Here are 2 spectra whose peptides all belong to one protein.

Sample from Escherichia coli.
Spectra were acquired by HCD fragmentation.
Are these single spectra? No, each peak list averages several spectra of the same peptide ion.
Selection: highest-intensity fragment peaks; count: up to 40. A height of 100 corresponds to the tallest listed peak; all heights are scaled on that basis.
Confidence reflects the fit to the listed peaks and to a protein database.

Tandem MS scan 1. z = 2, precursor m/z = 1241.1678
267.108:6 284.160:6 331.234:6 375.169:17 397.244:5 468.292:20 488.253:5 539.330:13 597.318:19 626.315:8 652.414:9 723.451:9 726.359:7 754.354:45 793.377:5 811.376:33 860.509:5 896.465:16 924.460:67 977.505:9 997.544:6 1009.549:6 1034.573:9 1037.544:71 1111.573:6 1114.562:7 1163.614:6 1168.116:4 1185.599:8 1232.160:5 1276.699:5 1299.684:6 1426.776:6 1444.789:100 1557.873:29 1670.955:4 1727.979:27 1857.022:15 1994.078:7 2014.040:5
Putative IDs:
  TLC[Carbamidomethyl]LHEGIIPALESSHALAHALK - secure
Assignments: {"y14": 1444.789, "b9": 1037.544, "b8": 924.460, "b6": 754.354, "b7": 811.376, "y15": 1557.873, "y17": 1727.979, "y4": 468.292, "b3": 375.169, "a8": 896.465, "y18": 1857.022, "y5": 539.330, "y10": 1034.573, "y6": 652.414, "y7": 723.451, "a6": 726.359, "y19": 1994.078, "y14-H2O": 1426.776, "y3": 331.234, "y11": 1163.614, "int HE": 267.108, "b21(2+)": 1111.573, "a9": 1009.549, "y19(2+)": 997.544, "b19": 2014.040, "precursor-H2O(2+)": 1232.160, "y12": 1276.699, "y8": 860.509, "b4": 488.253, "y16": 1670.955, "b22(2+)": 1168.116}

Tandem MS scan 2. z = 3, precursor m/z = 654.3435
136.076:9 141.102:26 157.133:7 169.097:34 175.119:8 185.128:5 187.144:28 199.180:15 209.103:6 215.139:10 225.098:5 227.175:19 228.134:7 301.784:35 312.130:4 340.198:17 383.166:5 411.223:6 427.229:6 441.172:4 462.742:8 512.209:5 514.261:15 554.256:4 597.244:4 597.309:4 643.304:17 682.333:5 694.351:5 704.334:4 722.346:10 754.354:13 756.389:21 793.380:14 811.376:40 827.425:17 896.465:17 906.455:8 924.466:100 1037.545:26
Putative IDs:
  TLC[Carbamidomethyl]LHEGIIPALESSHAL - secure
Assignments: {"b8": 924.466, "b7": 811.376, "int PA": 169.097, "a2": 187.144, "int PA-CO": 141.102, "b9": 1037.545, "y7": 756.389, "int II": 227.175, "y3": 340.198, "y8": 827.425, "y6": 643.304, "a8": 896.465, "int II-CO": 199.180, "y5": 514.261, "b6": 754.354, "b2": 215.139, "b8-H2O": 906.455, "y4": 427.229, "int HA": 209.103, "int PALE": 411.223, "y2-H2O": 185.128, "int SSHA": 383.166, "int SH": 225.098, "int SSH": 312.130, "int ESSH": 441.172}

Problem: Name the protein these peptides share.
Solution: Tryptophan synthase beta chain (trpB, P0A879).

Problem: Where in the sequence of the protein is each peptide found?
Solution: TLCLHEGIIPALESSHAL (338-355), TLCLHEGIIPALESSHALAHALK (338-360).

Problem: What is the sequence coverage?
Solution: 23 of 397 amino acid residues (6%).